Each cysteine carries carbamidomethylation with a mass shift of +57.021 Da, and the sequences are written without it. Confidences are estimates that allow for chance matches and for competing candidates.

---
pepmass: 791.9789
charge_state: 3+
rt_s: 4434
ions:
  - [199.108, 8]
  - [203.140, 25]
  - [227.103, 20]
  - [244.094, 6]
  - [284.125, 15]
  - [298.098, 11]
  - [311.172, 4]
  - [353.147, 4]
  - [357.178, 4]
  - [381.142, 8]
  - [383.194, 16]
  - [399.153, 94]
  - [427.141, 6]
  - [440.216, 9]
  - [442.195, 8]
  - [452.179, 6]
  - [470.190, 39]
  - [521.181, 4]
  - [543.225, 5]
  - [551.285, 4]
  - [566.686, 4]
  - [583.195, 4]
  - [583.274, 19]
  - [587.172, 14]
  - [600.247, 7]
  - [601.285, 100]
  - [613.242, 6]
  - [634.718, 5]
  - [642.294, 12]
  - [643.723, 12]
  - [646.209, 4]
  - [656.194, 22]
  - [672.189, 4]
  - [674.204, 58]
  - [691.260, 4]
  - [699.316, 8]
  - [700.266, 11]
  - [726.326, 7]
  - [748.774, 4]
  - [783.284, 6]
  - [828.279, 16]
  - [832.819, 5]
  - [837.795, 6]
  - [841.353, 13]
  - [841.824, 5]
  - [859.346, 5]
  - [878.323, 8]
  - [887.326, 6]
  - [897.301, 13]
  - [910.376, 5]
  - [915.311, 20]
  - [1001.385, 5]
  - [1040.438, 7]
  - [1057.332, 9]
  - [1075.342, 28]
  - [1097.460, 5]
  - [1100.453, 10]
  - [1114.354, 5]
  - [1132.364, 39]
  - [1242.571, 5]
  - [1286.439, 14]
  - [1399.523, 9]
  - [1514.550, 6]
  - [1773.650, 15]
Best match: HCECSPGSCGPGLDCVPEGDAL - almost certain
Cleavages seen: 14 of 21 | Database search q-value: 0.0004 | Protein's organism: Homo sapiens | Neutral mass: 2372.915 Da | Residues whose order the peaks leave open: H1-C2, P6-G7, P11-G12, P17-D20, A21-L22
Annotated peaks:
203.140 y2
601.285 y6
1242.571 y12
298.098 b2
427.141 b3
587.172 b4
674.204 b5
828.279 b7
915.311 b8
1075.342 b9
1132.364 b10
566.686 b10 2+
1286.439 b12
643.723 b12 2+
1399.523 b13
700.266 b13 2+
1514.550 b14
837.795 b15 2+
1773.650 b16
887.326 b16 2+
357.178 y4-H2O
583.274 y6-H2O
656.194 b5-H2O
897.301 b8-H2O
1057.332 b9-H2O
1114.354 b10-H2O
634.718 b12-H2O 2+
691.260 b13-H2O 2+
748.774 b14-H2O 2+
878.323 b16-H2O 2+
646.209 a5
199.108 int. PE-CO
227.103 int. PE
244.094 int. GDA
284.125 int. PEG
383.194 int. PGLD
399.153 int. PEGD
470.190 int. PEGDA
543.225 int. PGLDC
642.294 int. PGLDCV

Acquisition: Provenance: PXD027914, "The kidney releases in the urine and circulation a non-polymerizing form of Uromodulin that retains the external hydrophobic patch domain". The sample material stems from Homo sapiens. Sample conditions: method: Orbitrap Fusion Lumos, chymotrypsin digest, EThcD. The protease here was chymotrypsin. Note that fragmentation was by HCD.